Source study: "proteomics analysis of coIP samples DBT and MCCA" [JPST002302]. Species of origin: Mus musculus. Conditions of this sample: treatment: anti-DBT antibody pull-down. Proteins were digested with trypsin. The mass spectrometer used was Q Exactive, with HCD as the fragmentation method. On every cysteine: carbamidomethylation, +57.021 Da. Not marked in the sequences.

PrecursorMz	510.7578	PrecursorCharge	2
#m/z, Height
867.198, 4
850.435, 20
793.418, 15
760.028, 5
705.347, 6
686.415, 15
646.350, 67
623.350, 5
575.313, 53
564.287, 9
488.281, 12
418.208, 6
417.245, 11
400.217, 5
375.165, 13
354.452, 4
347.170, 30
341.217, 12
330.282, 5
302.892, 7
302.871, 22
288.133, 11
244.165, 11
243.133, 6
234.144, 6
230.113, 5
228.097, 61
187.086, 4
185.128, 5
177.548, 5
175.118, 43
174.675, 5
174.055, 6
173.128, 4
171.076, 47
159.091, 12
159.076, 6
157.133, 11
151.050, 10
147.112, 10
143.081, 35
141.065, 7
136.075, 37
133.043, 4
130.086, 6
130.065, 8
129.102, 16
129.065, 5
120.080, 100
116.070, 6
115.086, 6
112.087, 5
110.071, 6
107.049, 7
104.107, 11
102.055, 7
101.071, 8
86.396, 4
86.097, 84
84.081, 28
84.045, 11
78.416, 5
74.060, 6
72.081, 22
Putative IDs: {"[Delta:H(2)C(2)]-SGGFASALER": 0.85}
Modified residues: an acetaldehyde adduct on the N-terminus
Explained intensity: 64%
Bond coverage: 7 of 9
Measured neutral mass: 1019.501 Da
Order not shown by the fragments: S1-G2, L8-E9
Fragment matches: imm. F 120.08; imm. L/I 86.10; y6 646.35; b3 228.10; y5 575.31; b2 171.08; y1 175.12; a2 143.08; a4 347.17; y8 850.44; y7 793.42; b4 375.17; y4 488.28; imm. E-H2O 84.05; AL-CO internal 157.13; y3 417.25; AS-H2O internal 141.07; imm. E 102.06; LE internal 243.13; AS internal 159.08; y3-NH3 400.22; AL internal 185.13; imm. R-NH3 112.09; ASA internal 230.11